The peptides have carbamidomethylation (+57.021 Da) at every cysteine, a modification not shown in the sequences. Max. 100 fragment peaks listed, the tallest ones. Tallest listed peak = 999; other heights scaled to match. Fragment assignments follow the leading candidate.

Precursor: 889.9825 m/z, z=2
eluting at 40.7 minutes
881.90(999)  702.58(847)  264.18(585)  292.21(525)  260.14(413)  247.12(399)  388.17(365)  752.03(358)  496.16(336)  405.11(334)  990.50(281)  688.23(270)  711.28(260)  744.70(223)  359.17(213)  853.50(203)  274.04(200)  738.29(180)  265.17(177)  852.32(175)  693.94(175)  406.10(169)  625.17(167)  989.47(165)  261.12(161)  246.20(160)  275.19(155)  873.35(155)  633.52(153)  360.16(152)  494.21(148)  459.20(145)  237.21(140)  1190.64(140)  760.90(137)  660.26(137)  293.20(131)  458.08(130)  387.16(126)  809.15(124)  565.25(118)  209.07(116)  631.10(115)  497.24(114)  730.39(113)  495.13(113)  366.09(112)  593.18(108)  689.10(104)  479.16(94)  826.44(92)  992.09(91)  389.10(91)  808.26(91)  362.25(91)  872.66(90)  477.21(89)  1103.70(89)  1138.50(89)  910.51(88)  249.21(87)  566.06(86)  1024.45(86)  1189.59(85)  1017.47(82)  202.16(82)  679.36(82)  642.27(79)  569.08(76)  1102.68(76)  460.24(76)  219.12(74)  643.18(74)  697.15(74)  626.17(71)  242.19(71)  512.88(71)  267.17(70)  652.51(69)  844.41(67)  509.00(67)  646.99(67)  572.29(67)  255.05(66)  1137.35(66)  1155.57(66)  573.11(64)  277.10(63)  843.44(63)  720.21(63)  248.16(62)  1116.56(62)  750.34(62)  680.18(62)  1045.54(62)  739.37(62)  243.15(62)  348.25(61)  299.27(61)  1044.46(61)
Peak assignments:
m/z 242.19: y2-H2O
m/z 260.14: y2
m/z 264.18: a2
m/z 274.04: b2-H2O
m/z 292.21: b2
m/z 359.17: y3
m/z 387.16: b3-H2O
m/z 388.17: b3-NH3
m/z 389.10: b3-NH3 13C
m/z 405.11: b3
m/z 458.08: b4-H2O
m/z 459.20: b4-NH3
m/z 479.16: y4-NH3
m/z 496.16: y4
m/z 497.24: y4 13C
m/z 572.29: b5-H2O
m/z 625.17: y5
m/z 626.17: y5 13C
m/z 652.51: y11++
m/z 660.26: b6-NH3
m/z 720.21: y6-H2O
m/z 738.29: y6
m/z 739.37: y6 13C
m/z 852.32: y7
m/z 881.90: parent-NH3++
m/z 989.47: y8
m/z 1024.45: b9-NH3
m/z 1102.68: y9
m/z 1137.35: b10-NH3
m/z 1189.59: y10
Potential peptides: {"QYLANSLHNIEHVLK": "very strong, 99%"}
Error: +1.6 ppm | Intensity explained: 41% | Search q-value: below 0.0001 | Protein's organism: Bacillus subtilis

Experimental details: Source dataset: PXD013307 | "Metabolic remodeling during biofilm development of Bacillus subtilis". Sample organism: Bacillus subtilis subsp. subtilis NCIB 3610 = ATCC 6051 = DSM 10. Sample details: strain: NCIB 3610; material: pellicle biofilm cells; time: 32 h. The proteins underwent trypsin digestion. Fragmentation mode: HCD. The fragment scans are low resolution (about ±0.5 m/z).